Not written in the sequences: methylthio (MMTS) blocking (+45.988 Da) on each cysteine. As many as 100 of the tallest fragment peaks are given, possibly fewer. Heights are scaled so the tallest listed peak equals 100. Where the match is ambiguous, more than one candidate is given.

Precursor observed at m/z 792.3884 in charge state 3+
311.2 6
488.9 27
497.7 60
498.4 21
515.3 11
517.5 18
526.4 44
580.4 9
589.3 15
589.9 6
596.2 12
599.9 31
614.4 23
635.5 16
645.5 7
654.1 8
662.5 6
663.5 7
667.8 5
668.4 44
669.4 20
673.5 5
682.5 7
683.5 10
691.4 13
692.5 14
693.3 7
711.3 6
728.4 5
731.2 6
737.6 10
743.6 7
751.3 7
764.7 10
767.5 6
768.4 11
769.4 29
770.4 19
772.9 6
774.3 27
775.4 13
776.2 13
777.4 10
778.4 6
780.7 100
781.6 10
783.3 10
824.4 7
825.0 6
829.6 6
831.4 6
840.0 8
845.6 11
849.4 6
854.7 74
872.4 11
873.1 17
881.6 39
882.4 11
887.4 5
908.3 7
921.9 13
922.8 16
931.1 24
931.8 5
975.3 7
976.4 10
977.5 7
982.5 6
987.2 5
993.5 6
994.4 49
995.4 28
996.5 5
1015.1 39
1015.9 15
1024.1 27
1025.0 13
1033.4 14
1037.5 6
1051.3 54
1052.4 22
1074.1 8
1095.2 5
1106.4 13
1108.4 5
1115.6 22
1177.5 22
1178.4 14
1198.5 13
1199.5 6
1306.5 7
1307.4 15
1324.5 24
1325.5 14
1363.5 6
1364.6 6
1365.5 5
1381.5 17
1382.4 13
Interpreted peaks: 497.7 y9^2+, 515.3 b5, 526.4 y10^2+, 580.4 b11-H2O^2+, 589.3 b11^2+, 596.2 b6-H2O, 599.9 y11^2+, 614.4 b6, 635.5 y12^2+, 668.4 y6, 669.4 y6 isotope, 691.4 b13^2+, 692.5 y13^2+, 711.3 b7-NH3, 728.4 b7, 751.3 y7-H2O, 769.4 y7, 774.3 y14^2+, 824.4 y15^2+, 854.7 b16^2+, 881.6 y16^2+, 931.1 y17^2+, 975.3 b9-NH3, 976.4 b18^2+ or y9-H2O, 994.4 y9, 995.4 y9 isotope, 1015.1 y18-H2O^2+, 1024.1 y18^2+, 1033.4 b20^2+ or y10-H2O, 1051.3 y10, 1052.4 y10 isotope, 1106.4 b10, 1177.5 b11, 1178.4 b11 isotope, 1198.5 y11, 1199.5 y11 isotope, 1324.5 b12, 1325.5 b12 isotope, 1363.5 b13-H2O, 1364.6 b13-H2O isotope, 1381.5 b13, 1382.4 b13 isotope
Match: AGTVWVNTYNAFGPQTPFGGYK
Assignment confidence: confident, 99%
Molecular formula: C112H155N27O31
Mass error: +2.2 ppm
Bond coverage: 12 of 21
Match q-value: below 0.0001
Observed mass: 2374.143 Da
Order not shown by the fragments: A1-V4, P14-Q15, P17-K22

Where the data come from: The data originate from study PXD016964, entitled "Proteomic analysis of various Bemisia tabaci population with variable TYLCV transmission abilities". Organism: Bemisia tabaci. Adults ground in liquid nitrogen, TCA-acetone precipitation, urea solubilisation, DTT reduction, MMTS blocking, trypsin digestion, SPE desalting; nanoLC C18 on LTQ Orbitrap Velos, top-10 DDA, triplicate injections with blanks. The sample: material: whole adult insects; medium: cotton seedlings. The proteins underwent trypsin digestion. Instrument for these spectra: LTQ Orbitrap Velos. MS2 resolution: low (0.5 m/z tolerance).